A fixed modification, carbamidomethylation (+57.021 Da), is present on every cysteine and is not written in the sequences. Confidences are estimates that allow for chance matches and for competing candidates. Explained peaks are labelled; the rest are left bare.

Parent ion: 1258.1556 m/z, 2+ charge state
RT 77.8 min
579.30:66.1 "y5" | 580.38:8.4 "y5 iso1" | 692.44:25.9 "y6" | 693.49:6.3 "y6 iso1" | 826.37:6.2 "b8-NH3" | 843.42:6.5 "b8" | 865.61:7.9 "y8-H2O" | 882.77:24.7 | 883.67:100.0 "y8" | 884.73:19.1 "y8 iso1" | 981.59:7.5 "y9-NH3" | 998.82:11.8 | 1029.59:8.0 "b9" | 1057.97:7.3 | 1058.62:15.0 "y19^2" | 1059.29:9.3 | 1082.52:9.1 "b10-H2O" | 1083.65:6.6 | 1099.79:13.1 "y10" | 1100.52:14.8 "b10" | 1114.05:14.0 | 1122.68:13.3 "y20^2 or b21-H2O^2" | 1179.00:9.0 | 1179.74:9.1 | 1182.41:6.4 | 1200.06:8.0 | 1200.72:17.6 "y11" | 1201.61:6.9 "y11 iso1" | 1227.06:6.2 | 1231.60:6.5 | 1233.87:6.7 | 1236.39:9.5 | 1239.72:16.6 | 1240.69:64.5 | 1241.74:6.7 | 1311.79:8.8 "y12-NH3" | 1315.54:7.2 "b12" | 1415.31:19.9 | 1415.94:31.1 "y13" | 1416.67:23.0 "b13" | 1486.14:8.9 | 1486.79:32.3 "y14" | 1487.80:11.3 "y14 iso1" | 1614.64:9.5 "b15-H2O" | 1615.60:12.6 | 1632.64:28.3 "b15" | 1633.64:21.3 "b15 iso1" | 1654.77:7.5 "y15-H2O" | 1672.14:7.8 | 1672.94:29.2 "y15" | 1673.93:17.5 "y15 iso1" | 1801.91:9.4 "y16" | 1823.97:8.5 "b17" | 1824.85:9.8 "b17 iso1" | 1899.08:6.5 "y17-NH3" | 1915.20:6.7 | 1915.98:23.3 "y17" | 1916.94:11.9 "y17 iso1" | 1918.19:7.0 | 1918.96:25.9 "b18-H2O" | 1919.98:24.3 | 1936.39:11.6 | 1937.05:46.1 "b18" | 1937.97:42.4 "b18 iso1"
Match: SALQSINEWASQTTDGK[+6.0201]LPEVTK[+6.0201] [almost certain, 99%]
PTMs: a heavy SILAC label on K17 and a heavy SILAC label on K23; Elemental formula: C96[13C]12H175N29O39; Theoretical neutral mass: 2514.3005 Da; Mass error: -1.5 ppm; Bonds covered: 11 of 22; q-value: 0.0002; Protein: Serpin H1 (Serpinh1, P19324); Location: 167-189; Organism: Mus musculus; Residues whose order the peaks leave open: S1-Q4, S5-I6, S11-Q12, T14-D15, G16-K17, P19-K23

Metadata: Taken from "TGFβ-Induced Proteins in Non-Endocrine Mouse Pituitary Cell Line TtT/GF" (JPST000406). The sample is from Mus musculus. The sample: strain: TtT/GF; material: cultured cells; silac mix: vehicle (light) and SB431542 TGFβ receptor I inhibitor (heavy); fraction: fraction 4. The digest was prepared with trypsin. MS instrument: LTQ Orbitrap. Fragment masses are of low resolution, good to about 0.5 m/z.